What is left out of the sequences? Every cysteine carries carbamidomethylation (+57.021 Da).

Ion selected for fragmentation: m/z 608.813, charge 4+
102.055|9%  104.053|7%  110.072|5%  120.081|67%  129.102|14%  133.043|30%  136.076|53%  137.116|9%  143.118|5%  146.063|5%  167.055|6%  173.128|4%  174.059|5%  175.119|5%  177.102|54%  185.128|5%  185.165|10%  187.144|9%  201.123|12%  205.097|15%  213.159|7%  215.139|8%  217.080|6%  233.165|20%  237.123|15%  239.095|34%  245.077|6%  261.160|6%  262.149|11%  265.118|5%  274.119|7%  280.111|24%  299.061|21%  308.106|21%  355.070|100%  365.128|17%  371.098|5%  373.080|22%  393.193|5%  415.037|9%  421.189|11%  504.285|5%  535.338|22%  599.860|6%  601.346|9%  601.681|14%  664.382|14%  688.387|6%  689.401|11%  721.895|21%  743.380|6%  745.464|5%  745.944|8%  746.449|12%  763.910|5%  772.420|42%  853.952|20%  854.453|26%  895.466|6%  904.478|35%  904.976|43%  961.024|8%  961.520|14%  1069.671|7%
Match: GFCFITYTDEEPVKKLLESR
Probability: 0.99
Chemical formula: C110H170N26O34S; Monoisotopic mass: 2431.2093 Da; Bond coverage: 13 of 19; Source protein: Heterogeneous nuclear ribonucleoprotein D-like (HNRNPDL, O14979); Species: Homo sapiens; Observed mass: 2431.223 Da; Order not shown by the fragments: G1-F2, P12-K14, K15-E18
Labelled peaks: {"120.081": "imm F", "177.102": "a2", "136.076": "imm Y", "904.976": "y15++ isotope", "772.420": "y13++", "904.478": "y15++", "133.043": "imm C(cam)", "854.453": "y14++ isotope", "280.111": "int(FC-CO)", "535.338": "y9++", "308.106": "int(FC)", "721.895": "y12++", "233.165": "int(FI-CO)", "853.952": "y14++", "365.128": "b3", "237.123": "int(TY-CO)", "205.097": "b2", "664.382": "y11++", "961.520": "y16++ isotope", "262.149": "y2", "421.189": "int(CFI)", "102.055": "imm E", "187.144": "int(IT-CO)", "215.139": "int(IT)", "961.024": "y16++", "1069.671": "y9", "895.466": "y15-H2O++", "743.380": "y18+++", "599.860": "y10++", "217.080": "int(TD)", "245.077": "int(DE)", "261.160": "int(FI)", "763.910": "y13-NH3++", "265.118": "int(TY)", "745.464": "y6", "175.119": "y1"}

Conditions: Organism(s): Homo sapiens. The sample: material: prostate tissue (FFPE radical prostatectomy); extract: whole cell protein extract, SAX fractionated; method: Super-SILAC spike-in reference, Q Exactive. Peptides were produced with trypsin as the protease. Fragmentation | HCD.